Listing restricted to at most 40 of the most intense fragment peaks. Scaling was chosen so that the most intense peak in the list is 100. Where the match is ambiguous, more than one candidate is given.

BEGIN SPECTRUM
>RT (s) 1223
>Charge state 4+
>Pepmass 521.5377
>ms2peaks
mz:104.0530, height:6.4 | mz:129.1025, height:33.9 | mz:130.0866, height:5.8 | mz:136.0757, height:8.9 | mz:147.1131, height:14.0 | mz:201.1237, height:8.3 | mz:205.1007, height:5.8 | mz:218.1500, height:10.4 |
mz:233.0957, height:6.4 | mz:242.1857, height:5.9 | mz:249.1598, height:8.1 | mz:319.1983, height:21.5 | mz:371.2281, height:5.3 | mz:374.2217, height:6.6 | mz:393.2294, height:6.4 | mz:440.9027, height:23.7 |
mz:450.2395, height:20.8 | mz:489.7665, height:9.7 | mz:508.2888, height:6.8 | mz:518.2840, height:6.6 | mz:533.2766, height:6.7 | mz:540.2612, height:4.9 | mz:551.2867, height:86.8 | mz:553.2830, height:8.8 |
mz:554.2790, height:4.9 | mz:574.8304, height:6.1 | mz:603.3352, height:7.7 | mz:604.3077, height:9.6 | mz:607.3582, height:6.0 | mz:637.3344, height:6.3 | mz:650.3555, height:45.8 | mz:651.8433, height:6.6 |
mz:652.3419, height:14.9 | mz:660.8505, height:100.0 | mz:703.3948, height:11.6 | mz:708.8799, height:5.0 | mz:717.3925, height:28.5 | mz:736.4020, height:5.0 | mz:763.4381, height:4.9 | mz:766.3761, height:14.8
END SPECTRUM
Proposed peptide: LKEHVEKGNLGDIVTMTAK
Probability correct: 99%
PTMs: none
Taxon: Methanococcus maripaludis
Observed mass: 2082.122 Da
Peak identities: 147.1131 [y1], 218.1500 [y2], 319.1983 [y3], 450.2395 [y4], 551.2867 [y5], 650.3555 [y6], 763.4381 [y7], 242.1857 [b2], 371.2281 [b3], 508.2888 [b4], 607.3582 [b5], 736.4020 [b6], 518.2840 [b9 2+], 574.8304 [b10 2+], 603.3352 [b11 2+], 660.8505 [b12 2+], 440.9027 [b12 3+], 717.3925 [b13 2+], 129.1025 [y1-H2O], 130.0866 [y1-NH3], 201.1237 [y2-NH3], 533.2766 [y5-H2O], 651.8433 [b12-H2O 2+], 652.3419 [b12-NH3 2+], 708.8799 [b13-NH3 2+], 205.1007 [int(TM-CO)], 233.0957 [int(TM)], 104.0530 [M immonium]

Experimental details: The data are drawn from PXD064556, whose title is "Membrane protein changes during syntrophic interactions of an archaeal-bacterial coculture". The study covers Nitratidesulfovibrio vulgaris str. Hildenborough and Methanococcus maripaludis S2. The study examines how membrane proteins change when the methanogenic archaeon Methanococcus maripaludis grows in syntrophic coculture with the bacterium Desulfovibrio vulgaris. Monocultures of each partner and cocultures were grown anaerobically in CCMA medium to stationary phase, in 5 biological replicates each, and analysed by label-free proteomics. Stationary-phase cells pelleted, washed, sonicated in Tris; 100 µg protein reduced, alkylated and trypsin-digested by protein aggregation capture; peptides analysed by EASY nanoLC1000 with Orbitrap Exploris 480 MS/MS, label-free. The sample: treatment: monoculture; material: whole cells; medium: CCMA medium, anaerobic, 37 °C; time: stationary phase. Proteins were proteolysed with trypsin. Mass spectrometer: Orbitrap Exploris 480. Fragmentation method: HCD.